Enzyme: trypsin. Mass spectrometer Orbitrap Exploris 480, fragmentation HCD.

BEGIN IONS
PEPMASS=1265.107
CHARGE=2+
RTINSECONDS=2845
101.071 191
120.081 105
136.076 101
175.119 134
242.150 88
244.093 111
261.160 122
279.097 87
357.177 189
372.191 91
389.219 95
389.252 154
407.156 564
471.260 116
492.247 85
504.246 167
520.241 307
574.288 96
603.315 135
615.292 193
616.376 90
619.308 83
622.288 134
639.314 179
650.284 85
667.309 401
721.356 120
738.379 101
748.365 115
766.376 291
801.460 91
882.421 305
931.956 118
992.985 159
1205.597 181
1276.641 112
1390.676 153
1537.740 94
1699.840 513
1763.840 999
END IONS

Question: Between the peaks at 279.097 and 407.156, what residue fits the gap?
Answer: The two peaks differ by 128.059; this matches glutamine (Q), residue mass 128.059.

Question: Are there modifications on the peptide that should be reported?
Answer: Yes, it bears oxidation on M14.

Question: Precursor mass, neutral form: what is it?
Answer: With 1.00728 as the proton mass, (m/z − 1.00728) × 2 = 2528.199 Da.

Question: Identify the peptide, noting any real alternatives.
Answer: YDQLFVPEFNAGAM(+15.99)ENAGAVTIR 90%; else YDQLFVPEFNAGAM(+15.99)ENAGAVTLR 5%

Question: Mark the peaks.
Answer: 1763.840 -> y17, 407.156 -> b3, 1699.840 -> y17-CH4SO, 667.309 -> b5, 520.241 -> b4, 882.421 -> y17 2+, 766.376 -> b6, 101.071 -> imm Q, 357.177 -> internal DQL, 1205.597 -> y12, 639.314 -> a5, 504.246 -> internal DQLF, 389.252 -> y3, 1390.676 -> y14, 175.119 -> y1, 261.160 -> internal LF, 931.956 -> y18 2+, 748.365 -> b6-H2O, 1276.641 -> y13, 244.093 -> internal DQ, 120.081 -> imm F, 136.076 -> imm Y, 738.379 -> a6, 389.219 -> internal QLF, 1537.740 -> y15, 801.460 -> y8, 616.376 -> y6, 242.150 -> internal QL, 279.097 -> b2, 492.247 -> a4, 650.284 -> b5-NH3

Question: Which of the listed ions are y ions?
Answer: y1, y3, y6, y8, y12, y13, y14, y15, y17 and y18.

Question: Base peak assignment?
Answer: The ion y17 accounts for m/z 1763.840: the last 17 residues (PEFNAGAMENAGAVTIR), charge 1+.

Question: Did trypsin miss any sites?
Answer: Zero.

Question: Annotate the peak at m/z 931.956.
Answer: m/z 931.956 represents y18 2+, namely the last 18 residues (VPEFNAGAMENAGAVTIR), charge 2+.